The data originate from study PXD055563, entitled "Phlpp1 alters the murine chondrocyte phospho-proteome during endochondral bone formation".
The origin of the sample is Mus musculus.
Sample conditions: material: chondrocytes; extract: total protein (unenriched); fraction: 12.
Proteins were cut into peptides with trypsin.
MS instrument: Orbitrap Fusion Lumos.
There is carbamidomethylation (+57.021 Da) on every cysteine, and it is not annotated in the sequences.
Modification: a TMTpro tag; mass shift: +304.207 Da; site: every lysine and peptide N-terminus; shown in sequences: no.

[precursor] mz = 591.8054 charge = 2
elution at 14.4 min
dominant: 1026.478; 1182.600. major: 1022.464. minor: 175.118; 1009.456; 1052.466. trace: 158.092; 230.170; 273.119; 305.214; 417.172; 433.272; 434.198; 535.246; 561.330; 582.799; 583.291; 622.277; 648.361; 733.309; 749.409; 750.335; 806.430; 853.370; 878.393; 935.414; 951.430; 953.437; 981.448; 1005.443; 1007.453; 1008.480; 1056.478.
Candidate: QQSTGSDR - 99%
Molecular formula: C40[13C]7H80N14[15N]2O19
Precursor mass error: +0.1 ppm
Intensity explained: 44%
Cleavages seen: 6 of 7
Taxon: Mus musculus
Precursor neutral mass: 1181.596 Da
Peak annotations: y1-NH3 = 158.092; y1 = 175.118; y2-NH3 = 273.119; intact tag = 305.214; y4-NH3 = 417.172; b1 = 433.272; y4 = 434.198; y5 = 535.246; b2 = 561.330; precursor-H2O^2 = 582.799; precursor-NH3^2 = 583.291; y6 = 622.277; b3 = 648.361; y7-NH3 = 733.309; b4 = 749.409; y7 = 750.335; b5 = 806.430; b7 = 1008.480; precursor = 1182.600